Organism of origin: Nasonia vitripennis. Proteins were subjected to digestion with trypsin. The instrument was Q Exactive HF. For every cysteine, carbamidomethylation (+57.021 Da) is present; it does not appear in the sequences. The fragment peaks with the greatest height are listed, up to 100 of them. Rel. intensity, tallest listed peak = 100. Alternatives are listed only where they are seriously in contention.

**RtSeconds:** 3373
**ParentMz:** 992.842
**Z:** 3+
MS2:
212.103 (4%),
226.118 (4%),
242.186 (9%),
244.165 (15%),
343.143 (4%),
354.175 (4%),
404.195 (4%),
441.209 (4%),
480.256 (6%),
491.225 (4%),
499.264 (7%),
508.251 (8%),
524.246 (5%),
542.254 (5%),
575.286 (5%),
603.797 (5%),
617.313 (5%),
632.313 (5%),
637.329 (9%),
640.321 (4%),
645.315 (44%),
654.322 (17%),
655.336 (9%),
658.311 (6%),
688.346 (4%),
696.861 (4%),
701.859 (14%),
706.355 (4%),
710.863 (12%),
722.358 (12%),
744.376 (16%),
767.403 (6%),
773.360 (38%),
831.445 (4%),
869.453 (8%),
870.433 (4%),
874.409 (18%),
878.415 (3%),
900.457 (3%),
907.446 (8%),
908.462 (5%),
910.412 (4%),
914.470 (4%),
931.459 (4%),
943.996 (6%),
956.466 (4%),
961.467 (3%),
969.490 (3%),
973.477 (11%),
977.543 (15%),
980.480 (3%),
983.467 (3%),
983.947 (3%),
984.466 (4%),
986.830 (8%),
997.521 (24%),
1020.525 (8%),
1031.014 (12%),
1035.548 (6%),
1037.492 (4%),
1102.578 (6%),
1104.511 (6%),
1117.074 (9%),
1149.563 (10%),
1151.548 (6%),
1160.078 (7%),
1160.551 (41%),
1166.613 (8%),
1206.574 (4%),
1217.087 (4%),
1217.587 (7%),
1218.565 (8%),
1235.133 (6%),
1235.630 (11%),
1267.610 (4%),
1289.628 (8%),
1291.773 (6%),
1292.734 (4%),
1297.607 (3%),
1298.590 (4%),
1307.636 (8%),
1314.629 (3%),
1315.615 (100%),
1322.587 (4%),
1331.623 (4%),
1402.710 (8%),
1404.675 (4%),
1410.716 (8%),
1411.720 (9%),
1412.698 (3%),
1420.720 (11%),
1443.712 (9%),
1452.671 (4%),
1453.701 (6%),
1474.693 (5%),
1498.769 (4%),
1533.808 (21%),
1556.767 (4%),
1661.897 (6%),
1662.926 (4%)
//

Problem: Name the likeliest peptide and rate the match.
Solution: ALADHHVYLEGTLLKPNMVTPGQSCPK (prob. 0.99)

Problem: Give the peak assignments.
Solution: 212.103 -> internal PN; 242.186 -> internal LK; 244.165 -> y(2); 343.143 -> internal PNM; 404.195 -> y(3); 480.256 -> a(5); 491.225 -> y(4); 508.251 -> b(5); 575.286 -> b(10)++; 603.797 -> b(11)++; 617.313 -> a(6); 645.315 -> b(6); 654.322 -> b(12)++; 658.311 -> y(12)++; 701.859 -> b(13)-H2O++; 710.863 -> b(13)++; 722.358 -> y(13)++; 744.376 -> b(7); 767.403 -> b(14)++; 773.360 -> y(7); 831.445 -> b(15)++; 874.409 -> y(8); 907.446 -> b(8); 914.470 -> y(17)++; 931.459 -> y(25)+++; 973.477 -> y(9); 986.830 -> precursor-H2O+++; 1020.525 -> b(9); 1035.548 -> y(19)++; 1102.578 -> b(20)++; 1104.511 -> y(10); 1117.074 -> y(20)++; 1149.563 -> b(10); 1166.613 -> y(21)++; 1206.574 -> b(11); 1218.565 -> y(11); 1235.133 -> y(22)++; 1235.630 -> y(22)++ isotope; 1289.628 -> b(12)-H2O; 1297.607 -> y(12)-H2O; 1298.590 -> y(12)-NH3; 1307.636 -> b(12); 1315.615 -> y(12); 1402.710 -> b(13)-H2O; 1420.720 -> b(13); 1443.712 -> y(13); 1533.808 -> b(14); 1661.897 -> b(15)